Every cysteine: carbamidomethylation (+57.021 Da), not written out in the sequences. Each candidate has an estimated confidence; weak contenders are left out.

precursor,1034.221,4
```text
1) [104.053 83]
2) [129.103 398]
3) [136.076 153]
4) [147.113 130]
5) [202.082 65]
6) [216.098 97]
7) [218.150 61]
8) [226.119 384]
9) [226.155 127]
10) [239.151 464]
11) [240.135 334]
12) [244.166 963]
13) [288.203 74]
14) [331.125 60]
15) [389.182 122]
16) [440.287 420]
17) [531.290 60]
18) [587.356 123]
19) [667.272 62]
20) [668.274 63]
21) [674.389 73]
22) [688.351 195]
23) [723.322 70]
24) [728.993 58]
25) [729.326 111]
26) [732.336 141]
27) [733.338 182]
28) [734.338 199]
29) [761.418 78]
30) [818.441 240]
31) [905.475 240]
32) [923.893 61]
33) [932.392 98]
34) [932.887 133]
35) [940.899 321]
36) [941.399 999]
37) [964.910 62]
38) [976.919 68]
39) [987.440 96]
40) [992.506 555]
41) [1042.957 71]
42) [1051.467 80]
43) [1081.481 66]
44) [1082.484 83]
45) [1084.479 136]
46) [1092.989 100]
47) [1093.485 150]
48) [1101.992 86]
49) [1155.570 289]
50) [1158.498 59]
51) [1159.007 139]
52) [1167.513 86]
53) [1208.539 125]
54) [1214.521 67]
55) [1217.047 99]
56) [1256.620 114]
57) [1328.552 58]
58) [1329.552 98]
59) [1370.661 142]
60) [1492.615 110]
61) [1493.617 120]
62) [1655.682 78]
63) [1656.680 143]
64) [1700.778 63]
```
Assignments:
| m/z | ion |
|---|---|
| 104.053 | imm. M |
| 129.103 | y1-H2O |
| 136.076 | imm. Y |
| 147.113 | y1 |
| 202.082 | internal NS |
| 216.098 | internal NT |
| 226.155 | y2-H2O |
| 239.151 | b2-H2O |
| 240.135 | b2-NH3 |
| 244.166 | y2 |
| 331.125 | internal NSE |
| 440.287 | y4 |
| 587.356 | y5 |
| 674.389 | y6 |
| 734.338 | b14-NH3++ |
| 761.418 | y7 |
| 818.441 | y8 |
| 905.475 | y9 |
| 987.440 | b18++ |
| 992.506 | y10 |
| 1042.957 | b19-NH3++ |
| 1051.467 | b19++ |
| 1092.989 | b20-H2O++ |
| 1093.485 | b20-NH3++ |
| 1101.992 | b20++ |
| 1155.570 | y11 |
| 1158.498 | b21-H2O++ |
| 1159.007 | b21-NH3++ |
| 1167.513 | b21++ |
| 1208.539 | b22-NH3++ |
| 1217.047 | b22++ |
| 1256.620 | y12 |
| 1370.661 | y13 |
| 1700.778 | y16 |
Best match: QKPATETSMNTASHSLCEQTMVNSENTYSSGSSFPVPK selected as M+1, good
Calculated mass: 4131.8460 Da; Matched intensity: 60%; Bond coverage: 17 of 37

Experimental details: Biological source: Homo sapiens. Sample conditions: material: bladder tissue; method: LC-MS/MS, Q Exactive HF. Protease: trypsin. The fragmentation method was HCD.